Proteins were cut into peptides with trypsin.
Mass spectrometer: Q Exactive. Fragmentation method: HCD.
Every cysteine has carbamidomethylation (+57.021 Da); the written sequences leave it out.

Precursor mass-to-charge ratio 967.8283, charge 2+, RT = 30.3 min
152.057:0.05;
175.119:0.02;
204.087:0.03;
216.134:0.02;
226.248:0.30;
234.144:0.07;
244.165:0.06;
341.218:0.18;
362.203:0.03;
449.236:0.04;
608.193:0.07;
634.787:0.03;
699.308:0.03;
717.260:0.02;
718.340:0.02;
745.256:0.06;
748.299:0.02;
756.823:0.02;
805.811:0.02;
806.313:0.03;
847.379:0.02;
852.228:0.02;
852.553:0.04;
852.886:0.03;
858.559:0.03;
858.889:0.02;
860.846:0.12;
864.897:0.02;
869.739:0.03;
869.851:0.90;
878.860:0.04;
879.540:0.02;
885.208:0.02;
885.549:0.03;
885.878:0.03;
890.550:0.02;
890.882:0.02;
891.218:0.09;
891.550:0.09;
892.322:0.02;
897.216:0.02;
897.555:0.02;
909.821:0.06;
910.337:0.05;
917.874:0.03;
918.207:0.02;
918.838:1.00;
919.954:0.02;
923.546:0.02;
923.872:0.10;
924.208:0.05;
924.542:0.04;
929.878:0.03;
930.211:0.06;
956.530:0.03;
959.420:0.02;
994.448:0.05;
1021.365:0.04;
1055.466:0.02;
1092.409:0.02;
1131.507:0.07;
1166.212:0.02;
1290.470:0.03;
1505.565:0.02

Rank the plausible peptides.
[Acetyl]-S[Phospho]DDEHHFEAS[Phospho]ESGASK
ID confidence: 95%
Other contenders: nothing close

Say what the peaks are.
{"216.134": "y_2-H2O", "234.144": "y_2", "362.203": "y_4", "449.236": "y_5", "608.193": "b_5-H3PO4", "634.787": "y_12-H3PO4^2+", "699.308": "y_13-H3PO4^2+", "718.340": "y_8-H3PO4", "745.256": "b_6-H3PO4", "748.299": "y_13^2+", "756.823": "y_14-H3PO4^2+", "805.811": "y_14^2+", "806.313": "y_14^2+ isotope", "847.379": "y_9-H3PO4", "892.322": "b_7-H3PO4", "918.838": "precursor-H3PO4^2+", "994.448": "y_10-H3PO4", "1021.365": "b_8-H3PO4", "1092.409": "y_10", "1131.507": "y_11-H3PO4"}